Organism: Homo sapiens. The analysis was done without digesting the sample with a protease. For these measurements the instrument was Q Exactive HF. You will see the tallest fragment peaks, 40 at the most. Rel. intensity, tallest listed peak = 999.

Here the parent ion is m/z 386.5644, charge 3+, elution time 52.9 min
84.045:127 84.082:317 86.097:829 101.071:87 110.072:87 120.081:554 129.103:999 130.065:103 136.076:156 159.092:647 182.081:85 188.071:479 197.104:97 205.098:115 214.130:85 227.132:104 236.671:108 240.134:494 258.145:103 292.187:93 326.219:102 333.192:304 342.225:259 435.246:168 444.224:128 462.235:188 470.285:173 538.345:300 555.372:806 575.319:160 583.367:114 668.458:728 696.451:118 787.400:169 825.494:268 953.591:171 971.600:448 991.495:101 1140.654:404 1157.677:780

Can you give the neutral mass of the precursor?
1156.671 Da, which is the difference m/z − 1.00728 multiplied by 3.

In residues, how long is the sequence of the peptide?
A total of 9 residues.

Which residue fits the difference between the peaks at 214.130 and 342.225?
Difference 128.095, in line with lysine (K) (residue mass 128.095).

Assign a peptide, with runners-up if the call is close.
1. GRKQLLEKW: 0.99

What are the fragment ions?
imm. L/I	86.10
a5	555.37
prec	1157.68
a6	668.46
imm. W	159.09
imm. K-NH3	84.08
y2	333.19
b7	825.49
b3	342.23
y3	462.24
b4	470.29
b8	953.59
y4	575.32
y3-H2O	444.22
imm. E-H2O	84.05
b6	696.45
y1	205.10
b5	583.37
b4-NH3²⁺	227.13
b2-NH3	197.10
b5²⁺	292.19
imm. Q	101.07
b2	214.13

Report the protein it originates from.
Clathrin heavy chain 2 (CLTCL1, P53675), residues 443 to 451; the same sequence is also encoded elsewhere (other genes: 1).